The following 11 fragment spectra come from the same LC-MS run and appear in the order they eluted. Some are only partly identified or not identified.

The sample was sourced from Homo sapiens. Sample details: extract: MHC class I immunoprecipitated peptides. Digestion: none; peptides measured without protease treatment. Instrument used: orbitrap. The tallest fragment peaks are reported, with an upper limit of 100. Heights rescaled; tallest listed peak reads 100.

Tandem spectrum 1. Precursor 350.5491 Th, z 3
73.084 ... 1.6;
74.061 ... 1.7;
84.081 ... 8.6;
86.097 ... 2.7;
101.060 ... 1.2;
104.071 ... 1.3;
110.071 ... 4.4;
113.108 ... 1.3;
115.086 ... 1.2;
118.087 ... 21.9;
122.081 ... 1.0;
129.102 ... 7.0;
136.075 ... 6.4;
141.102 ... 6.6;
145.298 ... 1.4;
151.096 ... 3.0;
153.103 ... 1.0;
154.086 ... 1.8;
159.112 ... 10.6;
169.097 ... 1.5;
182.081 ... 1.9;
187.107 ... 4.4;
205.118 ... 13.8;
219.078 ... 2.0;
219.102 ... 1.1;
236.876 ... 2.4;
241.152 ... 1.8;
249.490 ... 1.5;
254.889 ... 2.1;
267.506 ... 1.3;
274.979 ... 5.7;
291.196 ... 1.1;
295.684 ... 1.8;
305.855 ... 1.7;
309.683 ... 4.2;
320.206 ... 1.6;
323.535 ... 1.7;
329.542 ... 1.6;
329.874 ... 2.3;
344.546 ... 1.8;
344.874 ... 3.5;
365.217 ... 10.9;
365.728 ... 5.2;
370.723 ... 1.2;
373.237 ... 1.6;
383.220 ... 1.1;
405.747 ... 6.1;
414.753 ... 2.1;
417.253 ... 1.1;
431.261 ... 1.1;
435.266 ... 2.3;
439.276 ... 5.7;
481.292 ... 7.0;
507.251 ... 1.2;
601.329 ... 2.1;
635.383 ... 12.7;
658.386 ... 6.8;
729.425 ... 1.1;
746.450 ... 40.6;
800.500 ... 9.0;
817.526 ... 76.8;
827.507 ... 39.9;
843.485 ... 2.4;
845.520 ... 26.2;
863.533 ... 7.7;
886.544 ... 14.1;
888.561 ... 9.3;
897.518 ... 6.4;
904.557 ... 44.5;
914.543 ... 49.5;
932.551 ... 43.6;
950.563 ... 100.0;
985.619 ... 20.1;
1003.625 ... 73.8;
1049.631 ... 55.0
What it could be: {"APRRHKVSV": "98%"}
Peak identities: 84.081 K-NH3 immonium, 110.071 H immonium, 118.087 y1, 141.102 a2, 169.097 b2, 187.107 y2-H2O, 205.118 y2, 241.152 b4++, 309.683 b5++, 344.546 precursor-H2O+++, 344.874 precursor-NH3+++, 365.217 b6-NH3++, 414.753 b7-NH3++, 481.292 b4, 601.329 b5-NH3, 729.425 b6-NH3, 746.450 b6, 817.526 a7, 827.507 b7-H2O, 845.520 b7, 863.533 y7-H2O, 904.557 a8, 914.543 b8-H2O, 932.551 b8, 1049.631 precursor

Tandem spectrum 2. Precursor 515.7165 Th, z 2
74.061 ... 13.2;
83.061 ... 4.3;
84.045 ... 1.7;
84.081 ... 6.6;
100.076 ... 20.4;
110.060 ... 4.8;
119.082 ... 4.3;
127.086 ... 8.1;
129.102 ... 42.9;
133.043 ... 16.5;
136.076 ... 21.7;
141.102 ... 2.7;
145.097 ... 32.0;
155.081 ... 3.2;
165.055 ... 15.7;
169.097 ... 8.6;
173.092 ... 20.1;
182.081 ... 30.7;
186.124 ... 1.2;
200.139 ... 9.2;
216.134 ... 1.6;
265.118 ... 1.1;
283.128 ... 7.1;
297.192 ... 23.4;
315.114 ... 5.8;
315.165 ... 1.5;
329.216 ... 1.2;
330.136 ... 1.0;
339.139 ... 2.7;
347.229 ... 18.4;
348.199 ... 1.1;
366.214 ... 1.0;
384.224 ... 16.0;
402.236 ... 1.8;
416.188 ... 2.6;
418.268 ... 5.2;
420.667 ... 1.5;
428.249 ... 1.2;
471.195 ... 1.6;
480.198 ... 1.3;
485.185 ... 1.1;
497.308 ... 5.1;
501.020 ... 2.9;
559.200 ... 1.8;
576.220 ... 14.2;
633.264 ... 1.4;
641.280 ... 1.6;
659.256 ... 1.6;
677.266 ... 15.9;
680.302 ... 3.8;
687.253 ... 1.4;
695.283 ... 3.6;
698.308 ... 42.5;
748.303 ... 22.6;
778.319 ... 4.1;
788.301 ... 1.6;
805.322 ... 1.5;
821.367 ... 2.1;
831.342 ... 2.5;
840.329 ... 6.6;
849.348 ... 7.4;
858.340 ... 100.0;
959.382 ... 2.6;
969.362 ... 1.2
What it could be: {"GATCGRSDTY": "95%"}
Peak identities: 74.061 T immonium, 136.076 Y immonium, 182.081 y1, 265.118 y2-H2O, 283.128 y2, 315.114 b4-H2O, 416.188 internal GRSD, 485.185 y4, 641.280 y5, 680.302 y6-H2O, 698.308 y6, 748.303 b8, 831.342 b9-H2O, 849.348 b9

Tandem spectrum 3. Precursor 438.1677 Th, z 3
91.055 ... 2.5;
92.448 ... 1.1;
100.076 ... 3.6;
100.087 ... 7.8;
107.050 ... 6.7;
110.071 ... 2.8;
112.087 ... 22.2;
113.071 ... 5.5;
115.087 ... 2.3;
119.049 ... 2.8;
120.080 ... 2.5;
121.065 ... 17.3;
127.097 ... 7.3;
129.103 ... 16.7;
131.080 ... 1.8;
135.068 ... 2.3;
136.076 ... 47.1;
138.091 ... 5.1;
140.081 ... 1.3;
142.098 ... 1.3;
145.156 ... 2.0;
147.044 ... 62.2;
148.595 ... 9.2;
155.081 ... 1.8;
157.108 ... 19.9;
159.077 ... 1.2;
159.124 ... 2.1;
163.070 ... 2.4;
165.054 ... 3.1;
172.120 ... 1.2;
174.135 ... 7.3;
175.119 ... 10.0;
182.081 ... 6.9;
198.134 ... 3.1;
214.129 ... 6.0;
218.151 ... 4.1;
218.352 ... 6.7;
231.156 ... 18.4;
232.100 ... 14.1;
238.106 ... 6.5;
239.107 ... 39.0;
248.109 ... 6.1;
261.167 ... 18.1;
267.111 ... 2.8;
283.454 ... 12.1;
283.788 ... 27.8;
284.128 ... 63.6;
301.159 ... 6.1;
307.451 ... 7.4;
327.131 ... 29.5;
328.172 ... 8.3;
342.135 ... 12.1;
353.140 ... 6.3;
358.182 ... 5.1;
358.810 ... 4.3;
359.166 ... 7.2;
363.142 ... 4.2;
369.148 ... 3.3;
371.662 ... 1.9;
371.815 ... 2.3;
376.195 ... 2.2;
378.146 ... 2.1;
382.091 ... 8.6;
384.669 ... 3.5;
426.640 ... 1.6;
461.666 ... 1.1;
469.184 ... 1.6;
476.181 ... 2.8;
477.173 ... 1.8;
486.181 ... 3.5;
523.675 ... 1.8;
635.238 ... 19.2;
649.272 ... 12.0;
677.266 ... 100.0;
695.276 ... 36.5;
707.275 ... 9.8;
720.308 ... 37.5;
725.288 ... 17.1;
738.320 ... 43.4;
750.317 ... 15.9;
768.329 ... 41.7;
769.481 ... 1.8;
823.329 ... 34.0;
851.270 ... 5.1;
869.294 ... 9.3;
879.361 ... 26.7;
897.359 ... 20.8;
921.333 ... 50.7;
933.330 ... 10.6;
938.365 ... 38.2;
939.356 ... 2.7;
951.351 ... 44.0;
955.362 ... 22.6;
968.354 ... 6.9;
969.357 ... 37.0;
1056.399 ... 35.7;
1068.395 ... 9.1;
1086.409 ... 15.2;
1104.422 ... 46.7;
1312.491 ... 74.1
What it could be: unknown

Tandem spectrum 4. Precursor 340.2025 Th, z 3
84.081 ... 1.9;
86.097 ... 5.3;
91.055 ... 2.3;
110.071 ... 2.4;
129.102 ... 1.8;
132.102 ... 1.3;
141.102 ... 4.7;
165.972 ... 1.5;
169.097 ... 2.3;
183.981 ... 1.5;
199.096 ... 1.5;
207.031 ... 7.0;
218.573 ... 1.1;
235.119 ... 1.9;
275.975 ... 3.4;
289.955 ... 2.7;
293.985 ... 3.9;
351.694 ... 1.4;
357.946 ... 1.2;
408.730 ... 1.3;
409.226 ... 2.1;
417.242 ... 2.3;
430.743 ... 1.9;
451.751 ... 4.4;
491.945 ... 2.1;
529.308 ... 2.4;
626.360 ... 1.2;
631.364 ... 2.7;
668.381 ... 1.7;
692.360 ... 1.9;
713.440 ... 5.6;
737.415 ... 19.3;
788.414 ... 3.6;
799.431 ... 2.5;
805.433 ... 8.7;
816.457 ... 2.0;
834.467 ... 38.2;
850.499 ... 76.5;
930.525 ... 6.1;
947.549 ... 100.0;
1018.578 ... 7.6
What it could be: unknown

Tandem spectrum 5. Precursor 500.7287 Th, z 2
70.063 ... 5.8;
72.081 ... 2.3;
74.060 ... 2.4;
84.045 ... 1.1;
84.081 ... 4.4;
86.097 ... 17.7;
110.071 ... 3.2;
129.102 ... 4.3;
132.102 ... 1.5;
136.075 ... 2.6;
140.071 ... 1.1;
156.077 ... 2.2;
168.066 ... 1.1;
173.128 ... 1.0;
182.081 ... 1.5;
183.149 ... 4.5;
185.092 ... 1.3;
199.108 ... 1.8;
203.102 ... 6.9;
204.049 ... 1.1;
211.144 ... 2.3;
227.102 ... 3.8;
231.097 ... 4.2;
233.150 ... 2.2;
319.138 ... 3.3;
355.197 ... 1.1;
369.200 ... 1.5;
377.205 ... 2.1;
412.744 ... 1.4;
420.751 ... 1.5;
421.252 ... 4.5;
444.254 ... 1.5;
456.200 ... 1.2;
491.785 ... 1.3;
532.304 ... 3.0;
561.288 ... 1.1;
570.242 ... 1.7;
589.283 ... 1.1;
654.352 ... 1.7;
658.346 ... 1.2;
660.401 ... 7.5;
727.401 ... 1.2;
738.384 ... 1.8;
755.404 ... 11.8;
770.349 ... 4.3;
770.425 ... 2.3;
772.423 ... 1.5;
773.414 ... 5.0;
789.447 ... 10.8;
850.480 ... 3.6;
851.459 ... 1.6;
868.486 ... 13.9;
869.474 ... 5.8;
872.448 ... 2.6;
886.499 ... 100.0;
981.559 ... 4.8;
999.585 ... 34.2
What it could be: {"TETVNHHY": "85%"}
Peak identities: 72.081 V immonium, 74.060 a1, 84.045 E-H2O immonium, 110.071 H immonium, 136.075 Y immonium, 182.081 y1, 203.102 a2, 231.097 b2, 319.138 y2, 456.200 y3, 570.242 y4, 770.349 y6
Another precursor seems to contribute: LPEKKGNTL/2 at m/z 500.30, with 132.102 y1, 211.144 b2, 233.150 y2, 532.304 y5, 660.401 y6, 789.447 y7, 868.486 b8, 886.499 y8

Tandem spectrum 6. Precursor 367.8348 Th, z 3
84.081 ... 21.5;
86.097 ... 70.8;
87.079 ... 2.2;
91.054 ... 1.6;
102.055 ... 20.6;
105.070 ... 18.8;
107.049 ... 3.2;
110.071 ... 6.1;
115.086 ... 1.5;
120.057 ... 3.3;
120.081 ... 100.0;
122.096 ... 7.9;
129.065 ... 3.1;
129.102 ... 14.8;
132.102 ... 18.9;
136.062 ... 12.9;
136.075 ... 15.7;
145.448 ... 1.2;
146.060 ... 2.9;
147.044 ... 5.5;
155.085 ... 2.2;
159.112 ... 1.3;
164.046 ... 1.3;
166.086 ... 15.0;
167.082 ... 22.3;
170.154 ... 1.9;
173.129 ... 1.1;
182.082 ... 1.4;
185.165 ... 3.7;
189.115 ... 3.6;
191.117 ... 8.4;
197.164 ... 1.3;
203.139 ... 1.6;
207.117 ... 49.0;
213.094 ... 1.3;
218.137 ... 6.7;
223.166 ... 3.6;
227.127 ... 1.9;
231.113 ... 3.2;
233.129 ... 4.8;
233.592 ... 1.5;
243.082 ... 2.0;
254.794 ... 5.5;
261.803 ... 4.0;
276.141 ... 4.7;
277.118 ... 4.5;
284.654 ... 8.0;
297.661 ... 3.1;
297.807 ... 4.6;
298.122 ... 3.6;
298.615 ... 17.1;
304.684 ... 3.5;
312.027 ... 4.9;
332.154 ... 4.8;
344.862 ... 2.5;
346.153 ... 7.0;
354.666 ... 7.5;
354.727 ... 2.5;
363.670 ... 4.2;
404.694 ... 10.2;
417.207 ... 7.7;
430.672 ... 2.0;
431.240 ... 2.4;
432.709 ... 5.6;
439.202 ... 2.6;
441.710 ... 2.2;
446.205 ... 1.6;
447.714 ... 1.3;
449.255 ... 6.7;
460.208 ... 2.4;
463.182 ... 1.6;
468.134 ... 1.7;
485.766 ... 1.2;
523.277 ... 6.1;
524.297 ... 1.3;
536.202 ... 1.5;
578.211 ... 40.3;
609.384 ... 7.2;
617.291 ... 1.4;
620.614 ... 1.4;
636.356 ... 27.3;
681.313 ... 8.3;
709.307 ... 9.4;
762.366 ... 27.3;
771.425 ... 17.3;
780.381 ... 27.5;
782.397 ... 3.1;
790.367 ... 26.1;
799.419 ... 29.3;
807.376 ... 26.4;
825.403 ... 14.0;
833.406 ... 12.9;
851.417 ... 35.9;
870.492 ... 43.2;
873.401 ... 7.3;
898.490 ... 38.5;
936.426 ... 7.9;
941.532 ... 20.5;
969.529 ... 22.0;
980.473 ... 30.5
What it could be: no confident match

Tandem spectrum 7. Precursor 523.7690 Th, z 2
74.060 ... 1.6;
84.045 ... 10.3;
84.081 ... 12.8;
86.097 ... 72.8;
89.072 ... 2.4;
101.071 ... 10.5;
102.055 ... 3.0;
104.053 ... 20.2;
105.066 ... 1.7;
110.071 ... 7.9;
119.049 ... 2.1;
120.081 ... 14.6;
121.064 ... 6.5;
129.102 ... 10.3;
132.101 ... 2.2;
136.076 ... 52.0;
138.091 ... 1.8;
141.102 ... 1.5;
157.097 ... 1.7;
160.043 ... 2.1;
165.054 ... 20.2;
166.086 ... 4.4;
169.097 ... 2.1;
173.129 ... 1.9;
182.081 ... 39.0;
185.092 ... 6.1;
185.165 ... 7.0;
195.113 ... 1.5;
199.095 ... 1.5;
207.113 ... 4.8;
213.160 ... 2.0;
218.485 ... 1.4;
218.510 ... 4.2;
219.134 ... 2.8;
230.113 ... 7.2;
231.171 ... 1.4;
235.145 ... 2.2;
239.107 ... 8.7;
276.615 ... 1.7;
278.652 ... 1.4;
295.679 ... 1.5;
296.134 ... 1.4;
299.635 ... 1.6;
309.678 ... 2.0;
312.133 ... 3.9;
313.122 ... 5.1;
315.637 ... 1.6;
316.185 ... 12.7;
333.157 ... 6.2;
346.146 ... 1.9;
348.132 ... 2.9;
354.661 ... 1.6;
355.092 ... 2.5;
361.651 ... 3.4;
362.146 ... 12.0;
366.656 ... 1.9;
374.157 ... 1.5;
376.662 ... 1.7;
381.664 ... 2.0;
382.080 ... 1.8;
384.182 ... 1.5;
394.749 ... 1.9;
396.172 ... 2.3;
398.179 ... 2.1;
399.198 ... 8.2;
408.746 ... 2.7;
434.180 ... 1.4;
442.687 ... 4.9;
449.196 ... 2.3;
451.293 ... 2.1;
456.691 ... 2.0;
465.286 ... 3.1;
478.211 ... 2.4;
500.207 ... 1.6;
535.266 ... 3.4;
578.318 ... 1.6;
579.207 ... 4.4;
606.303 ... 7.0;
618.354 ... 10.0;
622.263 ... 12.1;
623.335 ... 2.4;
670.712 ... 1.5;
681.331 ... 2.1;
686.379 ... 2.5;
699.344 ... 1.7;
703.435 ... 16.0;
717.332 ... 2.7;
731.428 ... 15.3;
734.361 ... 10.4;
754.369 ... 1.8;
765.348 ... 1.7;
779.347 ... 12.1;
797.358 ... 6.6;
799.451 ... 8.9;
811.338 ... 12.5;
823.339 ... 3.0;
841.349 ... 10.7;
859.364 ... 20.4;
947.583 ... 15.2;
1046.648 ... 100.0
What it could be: none found

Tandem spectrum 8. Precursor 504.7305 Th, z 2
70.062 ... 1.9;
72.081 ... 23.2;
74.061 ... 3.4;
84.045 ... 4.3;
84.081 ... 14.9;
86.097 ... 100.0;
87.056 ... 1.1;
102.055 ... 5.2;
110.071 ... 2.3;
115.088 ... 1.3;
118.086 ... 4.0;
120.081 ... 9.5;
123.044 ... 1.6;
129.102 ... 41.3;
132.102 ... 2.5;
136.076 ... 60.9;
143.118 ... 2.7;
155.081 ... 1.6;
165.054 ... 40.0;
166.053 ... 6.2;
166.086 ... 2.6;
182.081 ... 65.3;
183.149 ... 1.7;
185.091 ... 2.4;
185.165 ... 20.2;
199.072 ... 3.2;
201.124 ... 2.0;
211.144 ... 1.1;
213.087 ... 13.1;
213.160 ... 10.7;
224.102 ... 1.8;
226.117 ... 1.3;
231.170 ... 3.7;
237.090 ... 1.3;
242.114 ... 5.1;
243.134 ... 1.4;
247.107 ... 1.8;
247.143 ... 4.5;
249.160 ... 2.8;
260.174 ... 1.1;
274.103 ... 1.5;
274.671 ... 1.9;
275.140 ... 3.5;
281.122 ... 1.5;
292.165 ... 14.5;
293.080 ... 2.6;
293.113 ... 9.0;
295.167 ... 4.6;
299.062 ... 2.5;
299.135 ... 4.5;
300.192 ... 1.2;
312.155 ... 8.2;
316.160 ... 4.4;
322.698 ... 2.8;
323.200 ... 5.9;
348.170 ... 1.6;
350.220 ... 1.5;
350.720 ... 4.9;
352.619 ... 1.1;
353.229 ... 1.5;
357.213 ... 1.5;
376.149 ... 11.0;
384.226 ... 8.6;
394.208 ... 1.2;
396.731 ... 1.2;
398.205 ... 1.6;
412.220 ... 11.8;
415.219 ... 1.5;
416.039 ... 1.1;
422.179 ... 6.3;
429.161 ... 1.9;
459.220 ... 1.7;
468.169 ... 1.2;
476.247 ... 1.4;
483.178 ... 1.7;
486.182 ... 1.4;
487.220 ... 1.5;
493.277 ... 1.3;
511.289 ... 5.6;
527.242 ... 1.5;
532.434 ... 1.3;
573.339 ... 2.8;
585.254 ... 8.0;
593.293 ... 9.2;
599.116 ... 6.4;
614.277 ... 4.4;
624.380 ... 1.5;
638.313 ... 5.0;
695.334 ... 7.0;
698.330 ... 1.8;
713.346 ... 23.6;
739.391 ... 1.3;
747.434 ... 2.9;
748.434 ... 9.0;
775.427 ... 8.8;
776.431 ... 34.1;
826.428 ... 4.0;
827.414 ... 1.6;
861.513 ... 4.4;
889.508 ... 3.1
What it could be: {"TGDPDVLEY": "85%"}
Peak identities: 72.081 V immonium, 74.061 a1, 84.045 E-H2O immonium, 86.097 L/I immonium, 102.055 E immonium, 136.076 Y immonium, 182.081 y1, 274.103 b3, 293.113 y2-H2O, 312.155 internal PDV, 468.169 b5-H2O, 486.182 b5, 585.254 b6, 638.313 y5, 698.330 b7

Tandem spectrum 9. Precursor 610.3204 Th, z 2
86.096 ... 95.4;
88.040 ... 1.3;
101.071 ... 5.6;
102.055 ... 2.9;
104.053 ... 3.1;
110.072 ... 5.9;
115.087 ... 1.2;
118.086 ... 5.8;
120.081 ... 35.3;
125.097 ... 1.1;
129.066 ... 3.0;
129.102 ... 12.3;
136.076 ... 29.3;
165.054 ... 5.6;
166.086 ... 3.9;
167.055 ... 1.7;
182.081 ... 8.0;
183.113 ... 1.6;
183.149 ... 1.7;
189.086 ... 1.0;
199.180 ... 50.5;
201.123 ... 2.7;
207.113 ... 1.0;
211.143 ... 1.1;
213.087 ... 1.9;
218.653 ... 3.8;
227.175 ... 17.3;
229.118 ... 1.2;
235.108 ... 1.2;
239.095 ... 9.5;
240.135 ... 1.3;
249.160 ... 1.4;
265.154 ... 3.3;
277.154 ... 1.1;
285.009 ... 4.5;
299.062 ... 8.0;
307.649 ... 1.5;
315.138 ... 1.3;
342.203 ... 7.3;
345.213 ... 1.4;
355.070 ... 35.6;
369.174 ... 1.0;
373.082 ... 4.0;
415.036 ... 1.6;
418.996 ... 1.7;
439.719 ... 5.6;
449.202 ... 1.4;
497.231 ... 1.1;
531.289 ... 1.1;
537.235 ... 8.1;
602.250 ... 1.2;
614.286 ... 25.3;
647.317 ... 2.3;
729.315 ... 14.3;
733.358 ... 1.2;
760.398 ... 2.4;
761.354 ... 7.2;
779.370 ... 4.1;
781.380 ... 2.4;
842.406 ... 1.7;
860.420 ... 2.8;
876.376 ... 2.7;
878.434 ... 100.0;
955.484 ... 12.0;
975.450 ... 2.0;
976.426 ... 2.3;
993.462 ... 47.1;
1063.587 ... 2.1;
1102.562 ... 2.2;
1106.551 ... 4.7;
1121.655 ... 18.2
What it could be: {"LLDPSRGTDFV": "70%", "LLDPSQRDLY": "25%"}
Peak identities (top candidate): 86.096 L/I immonium, 88.040 D immonium, 118.086 y1, 120.081 F immonium, 199.180 a2, 201.123 internal LD-CO, 213.087 internal DP, 227.175 b2, 229.118 internal LD, 265.154 y2, 342.203 b3, 439.719 y8++, 497.231 y9++, 614.286 internal PSRGTD, 781.380 y7, 860.420 y8-H2O, 878.434 y8, 955.484 b9, 975.450 y9-H2O, 976.426 y9-NH3, 993.462 y9, 1102.562 b10, 1106.551 y10

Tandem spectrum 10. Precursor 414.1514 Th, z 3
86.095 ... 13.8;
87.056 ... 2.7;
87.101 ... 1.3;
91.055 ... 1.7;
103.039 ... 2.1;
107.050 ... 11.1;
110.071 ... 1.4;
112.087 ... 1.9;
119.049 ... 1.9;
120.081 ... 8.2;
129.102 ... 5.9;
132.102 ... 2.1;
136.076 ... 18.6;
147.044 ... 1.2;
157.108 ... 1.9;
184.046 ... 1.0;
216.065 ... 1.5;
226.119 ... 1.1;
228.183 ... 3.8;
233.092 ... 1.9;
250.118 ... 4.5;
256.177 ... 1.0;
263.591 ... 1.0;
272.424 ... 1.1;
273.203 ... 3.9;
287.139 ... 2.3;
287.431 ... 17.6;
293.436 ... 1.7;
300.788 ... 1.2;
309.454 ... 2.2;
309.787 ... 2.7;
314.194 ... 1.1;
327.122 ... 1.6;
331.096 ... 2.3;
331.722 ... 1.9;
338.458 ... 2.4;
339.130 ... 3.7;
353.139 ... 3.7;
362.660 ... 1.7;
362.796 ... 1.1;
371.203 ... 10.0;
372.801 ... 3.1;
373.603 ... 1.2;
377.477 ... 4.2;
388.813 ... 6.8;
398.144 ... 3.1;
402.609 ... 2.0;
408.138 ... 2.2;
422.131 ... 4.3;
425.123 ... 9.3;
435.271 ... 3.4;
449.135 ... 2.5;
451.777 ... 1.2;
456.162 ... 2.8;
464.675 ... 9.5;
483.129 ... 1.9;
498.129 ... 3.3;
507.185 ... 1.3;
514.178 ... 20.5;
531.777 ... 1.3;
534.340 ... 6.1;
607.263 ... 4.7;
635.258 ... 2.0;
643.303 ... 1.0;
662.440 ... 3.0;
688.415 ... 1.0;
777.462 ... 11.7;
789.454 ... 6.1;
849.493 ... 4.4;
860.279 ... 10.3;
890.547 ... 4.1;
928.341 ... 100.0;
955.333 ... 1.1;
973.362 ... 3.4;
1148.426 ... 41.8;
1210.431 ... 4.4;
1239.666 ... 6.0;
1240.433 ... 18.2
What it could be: no peptide assigned

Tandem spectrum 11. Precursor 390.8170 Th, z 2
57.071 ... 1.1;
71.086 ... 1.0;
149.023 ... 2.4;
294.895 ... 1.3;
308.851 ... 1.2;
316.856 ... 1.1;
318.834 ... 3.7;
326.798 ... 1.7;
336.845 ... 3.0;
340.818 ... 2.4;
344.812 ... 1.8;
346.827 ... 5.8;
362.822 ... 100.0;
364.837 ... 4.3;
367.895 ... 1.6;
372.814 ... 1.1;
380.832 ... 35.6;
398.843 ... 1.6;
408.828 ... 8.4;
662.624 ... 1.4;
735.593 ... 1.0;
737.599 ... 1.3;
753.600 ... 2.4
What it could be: no confident match